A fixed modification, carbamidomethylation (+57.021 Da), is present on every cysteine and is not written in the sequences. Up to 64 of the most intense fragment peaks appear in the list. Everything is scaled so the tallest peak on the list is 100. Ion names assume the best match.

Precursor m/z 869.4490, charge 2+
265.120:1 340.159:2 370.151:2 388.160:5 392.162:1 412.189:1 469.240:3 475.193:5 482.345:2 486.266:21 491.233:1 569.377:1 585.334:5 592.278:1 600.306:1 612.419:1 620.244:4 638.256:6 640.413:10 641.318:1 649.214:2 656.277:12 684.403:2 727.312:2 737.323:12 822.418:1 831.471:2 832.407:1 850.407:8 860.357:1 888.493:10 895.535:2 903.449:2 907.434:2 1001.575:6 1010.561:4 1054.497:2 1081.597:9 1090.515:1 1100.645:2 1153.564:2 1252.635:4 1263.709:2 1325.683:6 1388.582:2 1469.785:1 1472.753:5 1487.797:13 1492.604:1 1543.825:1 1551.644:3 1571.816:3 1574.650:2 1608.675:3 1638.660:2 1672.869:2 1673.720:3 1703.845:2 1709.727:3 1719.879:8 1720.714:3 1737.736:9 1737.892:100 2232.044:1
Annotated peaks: 486.266 (y4) | 585.334 (y5) | 684.403 (y6) | 831.471 (y7) | 888.493 (y8) | 1001.575 (y9) | 1100.645 (y10) | 1263.709 (y11) | 1487.797 (y13) | 388.160 (b3) | 475.193 (b4) | 638.256 (b5) | 737.323 (b6) | 850.407 (b7) | 907.434 (b8) | 1054.497 (b9) | 1153.564 (b10) | 1252.635 (b11) | 469.240 (y4-NH3) | 1469.785 (y13-H2O) | 370.151 (b3-H2O) | 620.244 (b5-H2O) | 822.418 (a7) | 1737.892 (parent) | 340.159 (internal PNQ)
Candidate: SYHSYVIGFVVPNQK
Probability: 99%
Precursor error: -3.0 ppm
Matched intensity: 65%
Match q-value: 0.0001
Protein: Fatty acid CoA ligase Acsl3 (Acsl3, Q9CZW4)
Protein positions: 616-630
Organism: Mus musculus
Precursor neutral mass: 1736.883 Da
Specificity: one end was not made by the enzyme
Residues the ladder does not order: S1-Y2, P12-K15

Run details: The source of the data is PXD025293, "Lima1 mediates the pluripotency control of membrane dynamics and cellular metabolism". Sample organism: Mus musculus. Peptides were produced with trypsin as the protease. Instrument of acquisition: timsTOF Pro. Fragments with a clear isotope pattern were recalculated as singly charged ions.